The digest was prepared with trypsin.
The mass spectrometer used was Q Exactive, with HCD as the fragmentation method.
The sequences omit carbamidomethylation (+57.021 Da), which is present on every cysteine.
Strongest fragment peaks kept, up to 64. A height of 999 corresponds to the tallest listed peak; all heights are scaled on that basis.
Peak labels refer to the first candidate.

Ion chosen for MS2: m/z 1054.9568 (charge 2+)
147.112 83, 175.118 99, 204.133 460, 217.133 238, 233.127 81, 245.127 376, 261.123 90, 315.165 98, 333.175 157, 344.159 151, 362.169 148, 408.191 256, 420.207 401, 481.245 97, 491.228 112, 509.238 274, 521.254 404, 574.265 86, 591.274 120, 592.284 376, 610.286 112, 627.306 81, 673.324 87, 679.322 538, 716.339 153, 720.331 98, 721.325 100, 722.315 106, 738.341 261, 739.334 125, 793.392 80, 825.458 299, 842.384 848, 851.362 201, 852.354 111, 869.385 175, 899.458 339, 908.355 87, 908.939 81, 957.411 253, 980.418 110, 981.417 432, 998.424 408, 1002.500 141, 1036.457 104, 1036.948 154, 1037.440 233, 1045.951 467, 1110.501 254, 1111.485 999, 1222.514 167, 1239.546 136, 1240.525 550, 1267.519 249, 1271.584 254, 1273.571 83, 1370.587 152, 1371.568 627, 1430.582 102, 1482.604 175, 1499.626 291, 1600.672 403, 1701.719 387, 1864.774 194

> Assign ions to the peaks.
147.112 (y1+ +K); 204.133 (y2+ +G); 333.175 (y3+ +E); 420.207 (y4+ +S); 521.254 (y5+ +T); 679.322 (y7+ +SA); 842.384 (y8+ +Y); 957.411 (y9+ +N[Deamidated]); 1111.485 (y11+ +GP); 1240.525 (y12+ +E); 1371.568 (y13+ +M); 1499.626 (y14+ +Q); 1600.672 (y15+ +T); 1701.719 (y16+ +T); 851.362 (y16++); 1864.774 (y17+ +Y); 981.417 (y18++ +P); 245.127 (b2+ +FP); 408.191 (b3+ +Y); 509.238 (b4+ +T); 610.286 (b5+ +T); 738.341 (b6+ +Q); 869.385 (b7+ +M); 998.424 (b8+ +E); 1267.519 (b11+ +GPN[Deamidated]); 1430.582 (b12+ +Y); 315.165 (y3-H2O+); 1036.457 (y10-H2O+); 1222.514 (y12-H2O+); 1482.604 (y14-NH3+); 491.228 (b4-H2O+); 720.331 (b6-H2O+); 852.354 (b7-NH3+); 980.418 (b8-H2O+); 1037.440 (b9-H2O+); 217.133 (a2+); 481.245 (a4+); 1045.951 (p-H2O++); 233.127 (internal-PY-CO); 261.123 (internal-PY); 344.159 (internal-PYT-H2O); 362.169 (internal-PYT); 591.274 (internal-PYTTQ); 722.315 (internal-PYTTQM)

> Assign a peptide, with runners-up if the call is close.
{"FPYTTQMEGPN[Deamidated]YSATSEGK": 0.99}

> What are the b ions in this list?
b2, b3, b4, b5, b6, b7, b8, b11 and b12.

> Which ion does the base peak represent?
m/z 1111.485 is identified as y11+, representing the last 11 residues (GPNYSATSEGK), charge 1+.

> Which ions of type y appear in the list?
y1, y2, y3, y4, y5, y7, y8, y9, y11, y12, y13, y14, y15, y16, y17 and y18.